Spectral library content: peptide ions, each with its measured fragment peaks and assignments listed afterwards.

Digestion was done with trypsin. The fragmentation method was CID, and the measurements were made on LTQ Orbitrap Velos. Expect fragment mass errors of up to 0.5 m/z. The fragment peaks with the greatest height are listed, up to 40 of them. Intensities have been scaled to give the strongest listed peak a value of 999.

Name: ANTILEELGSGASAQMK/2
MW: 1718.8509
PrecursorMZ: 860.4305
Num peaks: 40
477.2 158 y4
564.2 328 y5
585.3 317
635.3 130 y6
661.8 134
692.3 372 y7
753.4 166 b7-H2O
754.3 159
779.3 540 y8
780.4 152 y8 13C
794.3 130
815.3 164
818.3 164 y9-H2O
819.5 159
820.5 321
828.5 157
833.6 147
835.4 141
836.3 999 y9
837.3 322 y9 13C
838.6 154
842.5 754
843.4 490
851.3 133 precursor-H2O^2
884.4 152 b8
886.4 207
924.5 157 b9-NH3
938.6 146
949.4 281 y10
1012.9 131
1028.5 185 b10
1075.5 199
1078.4 198 y11
1156.5 206 b12
1157.5 164 b12 13C
1183.6 202
1184.4 140
1207.5 247 y12
1320.5 145 y13
1442.6 132 b15
Confidence in the match: 0.99

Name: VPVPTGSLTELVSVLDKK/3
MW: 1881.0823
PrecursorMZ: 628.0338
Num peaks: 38
197.1 23 b2
275.1 25 y2
296.1 23 b3
503.4 10
529.8 90 y15^3
547.9 15
562.8 52 y16^3
570.8 11
584.3 16
595.2 134 y17^3
597.5 12
600.3 11
601.4 15
602.3 14
606.6 12
610.2 74
611.1 36
619.1 63
619.9 12
681.6 20
689.4 24 y6
690.5 11 y6 13C
736.9 14
745.6 19
746.5 10
785.2 40
788.4 17
789.5 10
794.1 999 y15^2
794.9 160
834.3 16
835.2 12
843.7 207 y16^2
844.4 45
850.2 11
892.2 76 y17^2
893.0 22
981.5 30 b10
Confidence in the match: 0.99

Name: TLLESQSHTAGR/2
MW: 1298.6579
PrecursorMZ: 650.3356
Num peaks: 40
187.1 54 a2
215.1 96 b2
303.2 65 y3
328.2 69 b3
404.2 178 y4
413.4 47 y8-H2O^2
422.3 113 y8^2
457.3 57 b4
477.9 102 y9-H2O^2
486.9 169 y9^2
518.5 44
525.4 54
534.4 225 y10-H2O^2
541.4 211 y5
543.5 999 y10^2
544.3 48 b5
550.4 127
600.0 109 y11^2
610.3 70 y6-H2O
618.5 182
619.6 45
628.4 467 y6
629.4 75 y6 13C
632.5 272
633.4 46
641.5 689 precursor-H2O^2
756.4 188 y7
757.5 58 y7 13C
825.5 67 y8-H2O
843.5 585 y8
844.4 174 y8 13C
845.7 70
878.5 54 b8-H2O
896.5 88 b8
972.5 351 y9
973.5 139 y9 13C
997.5 87 b9
1068.5 74
1085.6 224 y10
1086.6 112 y10 13C
Confidence in the match: 0.99

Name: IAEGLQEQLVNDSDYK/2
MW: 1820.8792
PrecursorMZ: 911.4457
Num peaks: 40
512.2 133 y4
612.4 101 b6
627.2 159 y5
711.2 119
741.3 999 y6
742.3 182 y6 13C
772.1 84
780.4 93
810.6 97
819.5 207 y14^2
840.3 570 y7
841.3 135 y7 13C
855.0 131 y15^2
869.4 185 b8
870.5 103 b8 13C
878.5 119
879.5 134
893.3 233
894.1 182
896.4 91
946.4 125
947.4 110
953.4 480 y8
954.4 140 y8 13C
982.5 214 b9
1064.5 206 b10-NH3 or y9-NH3
1081.5 619 y9
1082.6 225 y9 13C
1192.6 84 y10-H2O
1203.5 100
1210.5 445 y10
1211.5 158 y10 13C
1310.7 94 b12
1318.5 164
1319.6 117
1321.6 105 y11-NH3
1338.6 331 y11
1339.5 128 y11 13C
1508.6 135 y13
1512.7 94 b14
Confidence in the match: 0.99

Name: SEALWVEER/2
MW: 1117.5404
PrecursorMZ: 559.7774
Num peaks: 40
189.0 37 a2
217.0 158 b2
288.1 276 b3
304.2 65 y2
373.2 95 a4
383.2 51 b4-H2O
401.2 200 b4
433.2 221 y3
451.8 58 y7^2
502.2 37
509.9 72
511.7 58
532.3 557 y4
533.4 56 y4 13C
537.0 41
538.0 34
541.6 168
542.3 129
543.5 48
547.6 116
550.2 164
550.9 274 precursor-H2O^2
569.3 114 b5-H2O
587.3 176 b5
667.1 51
668.3 62 b6-H2O
686.4 144 b6
710.5 108
711.5 38
717.8 58
718.4 999 y5
719.4 107 y5 13C
746.2 58
767.2 147
768.1 66
815.5 36 b7
831.5 238 y6
872.5 35
902.5 404 y7
903.5 70 y7 13C
Confidence in the match: 0.99

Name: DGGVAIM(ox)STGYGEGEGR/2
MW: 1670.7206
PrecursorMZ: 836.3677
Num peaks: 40
319.1 136
418.2 139 y4
436.2 426
437.2 541
438.2 107
460.2 100
513.3 104 b6
547.3 119 y5
551.3 119
552.3 179
604.3 396 y6
642.4 163 b7-H2O
655.2 108
660.3 320 b7
689.0 170
701.3 122
702.3 143
719.3 653
735.2 140
767.4 157 y7
778.9 100 y16^2
804.2 195
809.6 102
817.5 137
818.5 739
822.5 277
824.4 411 y8
923.5 417
925.4 181 y9
976.4 180
994.5 999
1012.5 558 y10
1013.5 113 y10 13C
1068.5 200 b11
1093.6 221
1159.5 793 y11
1160.5 129 y11 13C
1194.6 544
1272.6 256 y12
1343.6 240 y13
Confidence in the match: 0.99